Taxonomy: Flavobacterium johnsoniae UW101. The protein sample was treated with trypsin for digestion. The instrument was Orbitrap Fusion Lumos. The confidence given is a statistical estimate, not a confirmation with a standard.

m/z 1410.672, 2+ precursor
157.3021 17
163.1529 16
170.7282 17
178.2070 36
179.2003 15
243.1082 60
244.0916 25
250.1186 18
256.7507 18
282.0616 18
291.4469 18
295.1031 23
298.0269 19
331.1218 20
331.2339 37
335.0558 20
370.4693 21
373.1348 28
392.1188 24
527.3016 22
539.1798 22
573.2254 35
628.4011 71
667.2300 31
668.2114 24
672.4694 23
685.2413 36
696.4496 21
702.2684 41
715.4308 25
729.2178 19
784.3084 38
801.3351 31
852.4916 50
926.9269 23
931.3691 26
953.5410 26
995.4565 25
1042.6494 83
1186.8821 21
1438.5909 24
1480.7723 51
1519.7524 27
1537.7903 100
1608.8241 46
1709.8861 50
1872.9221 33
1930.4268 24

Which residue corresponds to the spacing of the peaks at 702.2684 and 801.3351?
Taking the difference yields 99.0667, in agreement with valine (V), residue mass 99.0684.

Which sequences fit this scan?
NQSNEEVFYTAGPNTNTTHSPSILAK
Confidence in the match: 99%

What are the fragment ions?
1537.7903 y15; 628.4011 y6; 243.1082 b2; 1480.7723 y14; 852.4916 y8; 1709.8861 y17; 1608.8241 y16; 702.2684 b6; 784.3084 b7-17; 331.2339 y3; 685.2413 b6-17; 573.2254 b5; 1872.9221 y18; 801.3351 b7; 373.1348 internal NEE; 953.5410 y9; 931.3691 b8-17; 715.4308 y7; 244.0916 internal NE; 331.1218 internal SNE

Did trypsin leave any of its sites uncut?
No missed cleavages.

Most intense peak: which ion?
The peak at m/z 1537.7903 belongs to y15, i.e. the last 15 residues (GPNTNTTHSPSILAK), charge 1+.